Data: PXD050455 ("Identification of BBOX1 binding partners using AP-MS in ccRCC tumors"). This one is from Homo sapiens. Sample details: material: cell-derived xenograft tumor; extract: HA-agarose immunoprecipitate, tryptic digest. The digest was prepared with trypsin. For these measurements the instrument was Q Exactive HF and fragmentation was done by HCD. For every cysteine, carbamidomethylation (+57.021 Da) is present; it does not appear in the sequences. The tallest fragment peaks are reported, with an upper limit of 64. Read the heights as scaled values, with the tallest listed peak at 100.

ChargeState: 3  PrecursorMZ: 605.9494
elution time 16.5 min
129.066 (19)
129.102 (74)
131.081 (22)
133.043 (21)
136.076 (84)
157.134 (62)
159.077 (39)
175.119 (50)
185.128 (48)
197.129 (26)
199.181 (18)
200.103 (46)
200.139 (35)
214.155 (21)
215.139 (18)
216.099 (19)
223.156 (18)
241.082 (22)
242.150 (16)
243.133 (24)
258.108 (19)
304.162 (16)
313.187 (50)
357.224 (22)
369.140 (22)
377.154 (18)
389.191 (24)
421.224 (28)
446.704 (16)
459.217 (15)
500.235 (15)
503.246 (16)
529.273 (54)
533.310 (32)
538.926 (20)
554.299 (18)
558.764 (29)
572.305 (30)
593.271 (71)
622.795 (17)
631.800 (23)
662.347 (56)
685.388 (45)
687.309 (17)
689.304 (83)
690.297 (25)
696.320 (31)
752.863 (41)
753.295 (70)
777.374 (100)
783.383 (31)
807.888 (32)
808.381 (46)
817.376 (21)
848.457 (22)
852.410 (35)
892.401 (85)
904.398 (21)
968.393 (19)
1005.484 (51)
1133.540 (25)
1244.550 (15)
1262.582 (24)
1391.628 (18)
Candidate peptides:
1. TGDGKILYSQCGDVM[Oxidation]R (very strong)
Molecular formula: C74H122N22O27S2
Calculated monoisotopic mass: 1814.8291 Da
Error: -1.5 ppm
Matched intensity: 37%
Bonds covered: 9 of 15
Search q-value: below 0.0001
Order not fixed by the main ion series: T1-G2, D3-K5, S9-Q10, G12-D13, V14-M15
Peaks accounted for:
m/z 136.08: Imm-Y
m/z 689.30: b13-H2O++
m/z 593.27: y5
m/z 753.30: y6
m/z 529.27: y5-CH4SO
m/z 175.12: y1
m/z 685.39: b7
m/z 159.08: b2
m/z 572.31: b6
m/z 421.22: y3
m/z 1262.58: b12-H2O
m/z 631.80: b12-H2O++
m/z 131.08: a2
m/z 357.22: y3-CH4SO
m/z 848.46: b8
m/z 904.40: y8-CH4SO
m/z 133.04: Imm-C(cam)
m/z 968.39: y8
m/z 377.15: y6++
m/z 554.30: b6-H2O
m/z 1244.55: y10
m/z 459.22: b5